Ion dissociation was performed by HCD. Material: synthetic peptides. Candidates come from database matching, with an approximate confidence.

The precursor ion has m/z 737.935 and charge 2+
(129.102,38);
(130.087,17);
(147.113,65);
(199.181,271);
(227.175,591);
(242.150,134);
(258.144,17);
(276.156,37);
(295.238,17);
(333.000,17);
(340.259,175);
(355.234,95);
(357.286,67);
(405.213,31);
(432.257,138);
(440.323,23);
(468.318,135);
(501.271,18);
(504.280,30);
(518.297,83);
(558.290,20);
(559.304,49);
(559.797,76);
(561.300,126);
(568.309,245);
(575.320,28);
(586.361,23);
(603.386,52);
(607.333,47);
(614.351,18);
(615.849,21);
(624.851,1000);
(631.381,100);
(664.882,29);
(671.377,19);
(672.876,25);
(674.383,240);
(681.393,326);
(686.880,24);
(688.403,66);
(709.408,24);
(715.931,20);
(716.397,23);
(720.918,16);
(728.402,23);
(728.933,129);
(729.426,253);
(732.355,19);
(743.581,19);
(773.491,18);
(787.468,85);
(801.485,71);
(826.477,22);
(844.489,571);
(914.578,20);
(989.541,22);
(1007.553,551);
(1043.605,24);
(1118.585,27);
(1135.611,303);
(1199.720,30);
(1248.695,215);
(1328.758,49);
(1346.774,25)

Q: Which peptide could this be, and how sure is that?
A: {"ILLQYGILEREK": "high"}

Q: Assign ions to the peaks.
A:
147.11	y1
276.16	y2
432.26	y3
561.30	y4
674.38	y5
787.47	y6
844.49	y7
1007.55	y8
504.28	y8^2+
1135.61	y9
568.31	y9^2+
1248.70	y10
624.85	y10^2+
681.39	y11^2+
227.18	b2
340.26	b3
468.32	b4
631.38	b5
688.40	b6
801.49	b7
914.58	b8
1043.61	b9
1199.72	b10
1328.76	b11
664.88	b11^2+
129.10	y1-H2O
130.09	y1-NH3
258.14	y2-H2O
826.48	y7-H2O
989.54	y8-H2O
1118.59	y9-NH3
559.30	y9-H2O^2+
559.80	y9-NH3^2+
615.85	y10-H2O^2+
672.88	y11-NH3^2+
614.35	b5-NH3
671.38	b6-NH3
199.18	a2
440.32	a4
603.39	a5
773.49	a7
728.93	p-H2O^2+
729.43	p-NH3^2+
242.15	internal LQ
355.23	internal LLQ
405.21	internal LQY
518.30	internal LLQY

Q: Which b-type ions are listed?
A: b2, b3, b4, b5, b6, b7, b8, b9, b10 and b11.